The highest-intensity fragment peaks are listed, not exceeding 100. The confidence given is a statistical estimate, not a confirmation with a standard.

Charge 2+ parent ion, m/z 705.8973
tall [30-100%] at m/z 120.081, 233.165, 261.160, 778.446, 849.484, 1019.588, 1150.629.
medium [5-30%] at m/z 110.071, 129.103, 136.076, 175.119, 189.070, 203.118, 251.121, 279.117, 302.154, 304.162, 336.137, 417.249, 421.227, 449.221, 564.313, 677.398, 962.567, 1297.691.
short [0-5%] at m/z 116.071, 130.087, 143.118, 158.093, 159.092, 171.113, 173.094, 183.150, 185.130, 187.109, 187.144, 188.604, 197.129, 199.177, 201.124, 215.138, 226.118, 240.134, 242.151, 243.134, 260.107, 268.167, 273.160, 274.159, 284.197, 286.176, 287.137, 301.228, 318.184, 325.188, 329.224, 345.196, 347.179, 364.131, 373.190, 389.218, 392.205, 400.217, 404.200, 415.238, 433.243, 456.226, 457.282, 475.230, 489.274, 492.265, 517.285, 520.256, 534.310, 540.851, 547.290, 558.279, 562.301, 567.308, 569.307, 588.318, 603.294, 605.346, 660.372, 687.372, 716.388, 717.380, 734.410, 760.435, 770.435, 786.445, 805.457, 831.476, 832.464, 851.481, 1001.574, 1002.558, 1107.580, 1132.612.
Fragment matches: 233.165 [a2]; 1019.588 [y9]; 1150.629 [y10]; 849.484 [y7]; 120.081 [imm. F]; 261.160 [b2]; 778.446 [y6]; 175.119 [y1]; 564.313 [y4]; 677.398 [y5]; 962.567 [y8]; 336.137 [internal FMG]; 302.154 [internal MGL]; 251.121 [internal FM-CO]; 189.070 [internal MG]; 449.221 [b4]; 1297.691 [y11]; 421.227 [a4]; 279.117 [internal FM]; 304.162 [y2]; 417.249 [y3]; 831.476 [y7-H2O]; 534.310 [a5]; 373.190 [internal MGLA]; 1132.612 [y10-H2O]; 143.118 [internal GL-CO]; 1001.574 [y9-H2O]; 171.113 [internal GL]; 215.138 [internal TL]; 242.151 [internal GLA]; 268.167 [internal LAT-H2O]; 547.290 [y4-NH3]; 1002.558 [y9-NH3]; 400.217 [y3-NH3]; 287.137 [y2-NH3]; 832.464 [y7-NH3]; 433.243 [internal ATLF]; 187.144 [internal TL-CO]; 158.093 [y1-NH3]; 243.134 [internal LE]; 286.176 [internal LAT]; 660.372 [y5-NH3]; 567.308 [y10-NH3++]; 197.129 [internal TL-H2O]; 173.094 [internal AT]; 562.301 [b5]; 760.435 [y6-H2O]; 185.130 [internal LA]
Hits:
1. IFMGLATLFLER, medium, 65%
2. IFMGLATIFLER, very low, 30%
Leucine and isoleucine cannot be told apart here.

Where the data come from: The sample was digested using trypsin. Instrument used: Q Exactive. Fragmentation used: HCD.